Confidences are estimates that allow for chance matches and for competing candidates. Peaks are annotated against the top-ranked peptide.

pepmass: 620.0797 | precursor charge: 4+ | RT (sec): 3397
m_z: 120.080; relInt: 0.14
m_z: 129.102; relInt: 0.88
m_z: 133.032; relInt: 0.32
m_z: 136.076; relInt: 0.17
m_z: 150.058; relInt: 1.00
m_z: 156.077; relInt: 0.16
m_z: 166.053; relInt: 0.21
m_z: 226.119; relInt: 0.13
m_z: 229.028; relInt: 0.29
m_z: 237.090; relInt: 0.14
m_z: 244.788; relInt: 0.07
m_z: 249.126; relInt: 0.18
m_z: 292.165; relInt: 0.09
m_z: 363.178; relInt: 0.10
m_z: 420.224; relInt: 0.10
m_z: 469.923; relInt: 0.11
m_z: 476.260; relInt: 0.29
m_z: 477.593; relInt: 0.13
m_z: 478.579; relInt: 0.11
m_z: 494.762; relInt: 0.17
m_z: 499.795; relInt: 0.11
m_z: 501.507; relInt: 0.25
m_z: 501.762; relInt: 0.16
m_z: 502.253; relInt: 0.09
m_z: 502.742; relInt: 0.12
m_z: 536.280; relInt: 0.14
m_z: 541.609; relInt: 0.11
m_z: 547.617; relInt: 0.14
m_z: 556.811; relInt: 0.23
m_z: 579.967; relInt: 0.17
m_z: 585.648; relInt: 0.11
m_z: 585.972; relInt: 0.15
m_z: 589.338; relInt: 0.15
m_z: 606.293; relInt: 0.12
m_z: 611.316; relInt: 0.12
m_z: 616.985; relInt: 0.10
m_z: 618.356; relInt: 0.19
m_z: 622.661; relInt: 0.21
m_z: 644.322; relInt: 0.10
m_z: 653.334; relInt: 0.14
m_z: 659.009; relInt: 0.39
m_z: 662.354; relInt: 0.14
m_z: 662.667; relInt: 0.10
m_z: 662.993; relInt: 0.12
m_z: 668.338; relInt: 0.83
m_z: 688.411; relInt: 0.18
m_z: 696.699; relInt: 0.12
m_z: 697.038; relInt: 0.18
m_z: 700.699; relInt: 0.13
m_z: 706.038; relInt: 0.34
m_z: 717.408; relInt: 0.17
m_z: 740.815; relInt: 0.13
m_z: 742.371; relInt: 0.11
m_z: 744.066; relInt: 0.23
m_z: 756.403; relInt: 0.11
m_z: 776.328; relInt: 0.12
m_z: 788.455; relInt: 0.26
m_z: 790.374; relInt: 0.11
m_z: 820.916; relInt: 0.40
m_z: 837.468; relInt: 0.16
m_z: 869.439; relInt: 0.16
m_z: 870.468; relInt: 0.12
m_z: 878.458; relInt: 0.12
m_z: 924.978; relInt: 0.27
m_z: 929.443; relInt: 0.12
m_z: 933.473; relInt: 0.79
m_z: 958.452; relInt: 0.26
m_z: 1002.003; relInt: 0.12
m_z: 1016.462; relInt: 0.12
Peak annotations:
m/z 136.076: Y immonium
m/z 150.058: y1+
m/z 226.119: PQ internal
m/z 249.126: y2+
m/z 292.165: b2+
m/z 363.178: PQH internal
m/z 420.224: b3+
m/z 476.260: PQHL internal
m/z 499.795: b8++
m/z 547.617: b14+++
m/z 556.811: b9++
m/z 579.967: b15+++
m/z 622.661: b16+++
m/z 662.354: b11++
m/z 668.338: b17+++
m/z 688.411: PQHLLV internal
m/z 706.038: b18+++
m/z 756.403: b13++
m/z 820.916: b14++
m/z 837.468: y7+
m/z 869.439: b15++
m/z 870.468: b7+
m/z 924.978: b16-NH3++
m/z 933.473: b16++
m/z 1002.003: b17++
Rank 1: KYQLSIHKNPNTSEPQHLLVM
Confidence in the match: almost certain, 99%
Chemical formula: C110H177N31O32S
Theoretical neutral mass: 2476.2897 Da
Precursor mass error: +0.0 ppm
Cleavages seen: 14 of 20
Protein match: Sodium/potassium-transporting ATPase subunit alpha-1 (ATP1A1, P05023)
Observed mass: 2476.290 Da
Residues whose order the peaks leave open: K1-Y2, L4-H7, P10-N11, T12-S13

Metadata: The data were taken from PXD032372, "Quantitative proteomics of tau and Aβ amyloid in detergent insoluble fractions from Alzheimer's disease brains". This one is from Homo sapiens. Protease for the digest: Lys-N. The mass spectrometer used was Orbitrap Eclipse, with HCD as the fragmentation method.